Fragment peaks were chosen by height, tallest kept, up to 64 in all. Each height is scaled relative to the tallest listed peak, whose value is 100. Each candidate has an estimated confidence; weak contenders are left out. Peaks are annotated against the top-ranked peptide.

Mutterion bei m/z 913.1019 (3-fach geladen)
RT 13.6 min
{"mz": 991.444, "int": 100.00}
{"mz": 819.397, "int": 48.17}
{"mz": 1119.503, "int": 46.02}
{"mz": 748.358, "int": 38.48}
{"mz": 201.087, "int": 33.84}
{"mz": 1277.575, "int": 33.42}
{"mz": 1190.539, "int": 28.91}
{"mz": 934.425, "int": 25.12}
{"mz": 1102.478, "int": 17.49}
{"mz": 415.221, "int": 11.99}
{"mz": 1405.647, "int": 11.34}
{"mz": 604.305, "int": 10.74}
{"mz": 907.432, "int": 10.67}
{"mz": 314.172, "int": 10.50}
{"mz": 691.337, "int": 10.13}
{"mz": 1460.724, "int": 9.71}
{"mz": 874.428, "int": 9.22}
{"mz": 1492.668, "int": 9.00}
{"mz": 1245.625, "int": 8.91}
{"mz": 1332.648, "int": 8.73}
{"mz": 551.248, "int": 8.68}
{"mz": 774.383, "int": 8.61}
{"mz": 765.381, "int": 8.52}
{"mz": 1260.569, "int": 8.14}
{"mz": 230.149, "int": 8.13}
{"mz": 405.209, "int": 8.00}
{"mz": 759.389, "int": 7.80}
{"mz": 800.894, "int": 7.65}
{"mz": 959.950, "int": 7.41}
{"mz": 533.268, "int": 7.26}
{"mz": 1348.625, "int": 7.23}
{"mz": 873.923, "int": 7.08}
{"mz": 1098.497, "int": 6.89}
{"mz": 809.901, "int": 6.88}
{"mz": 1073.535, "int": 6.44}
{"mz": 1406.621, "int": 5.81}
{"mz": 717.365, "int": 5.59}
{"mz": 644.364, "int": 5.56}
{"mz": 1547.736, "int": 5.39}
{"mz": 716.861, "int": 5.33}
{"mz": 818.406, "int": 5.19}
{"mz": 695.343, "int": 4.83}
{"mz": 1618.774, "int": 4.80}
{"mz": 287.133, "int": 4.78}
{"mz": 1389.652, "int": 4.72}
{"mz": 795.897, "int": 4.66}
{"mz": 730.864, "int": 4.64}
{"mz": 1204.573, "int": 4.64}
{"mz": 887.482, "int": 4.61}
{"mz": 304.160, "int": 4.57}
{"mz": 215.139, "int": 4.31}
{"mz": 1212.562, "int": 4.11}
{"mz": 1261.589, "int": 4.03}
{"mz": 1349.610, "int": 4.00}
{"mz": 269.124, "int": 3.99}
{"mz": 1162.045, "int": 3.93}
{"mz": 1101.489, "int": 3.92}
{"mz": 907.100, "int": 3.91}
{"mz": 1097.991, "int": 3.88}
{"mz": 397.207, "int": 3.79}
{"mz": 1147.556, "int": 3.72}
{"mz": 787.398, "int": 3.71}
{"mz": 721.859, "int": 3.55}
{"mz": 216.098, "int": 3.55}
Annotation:
201.087 b2
215.139 internal LT
216.098 internal ASG
230.149 internal TK
287.133 y2-NH3
304.160 y2
314.172 b3
397.207 b4-H2O
405.209 y3
415.221 b4
533.268 y4
551.248 y11-H2O 2+
604.305 y5
644.364 b6
691.337 y6
695.343 b14 2+
721.859 b15-H2O 2+
730.864 b15 2+
748.358 y7
759.389 b7
765.381 b16-H2O 2+
774.383 b16 2+
800.894 b17-H2O 2+
809.901 b17 2+
819.397 y8
873.923 b18 2+
874.428 b18 2+ isotope
887.482 b8
907.100 precursor-H2O 3+
907.432 precursor-NH3 3+
934.425 y9
959.950 b20 2+
991.444 y10
1073.535 b10
1097.991 y23 2+
1098.497 y23 2+ isotope
1101.489 y11-H2O
1102.478 y11-NH3
1119.503 y11
1162.045 y24 2+
1190.539 y12
1212.562 y25 2+
1245.625 b12
1277.575 y13
1332.648 b13
1348.625 y14
1405.647 y15
1460.724 b15
1492.668 y16
1547.736 b16
1618.774 b17
Leading candidate: AELTKTDKGETASGASAQGDAGSAQTER 0.99
Mass error: +1.5 ppm
Protein match: Large ribosomal subunit protein uL15 (rplO, Q0RRQ2)
Taxon: Frankia alni
Neutral mass: 2736.284 Da

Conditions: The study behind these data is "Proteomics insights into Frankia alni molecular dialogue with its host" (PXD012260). Sampled organism(s): Frankia alni ACN14a. Conditions of this sample: strain: ACN14a. The peptides result from digestion with trypsin. MS instrument: Q Exactive.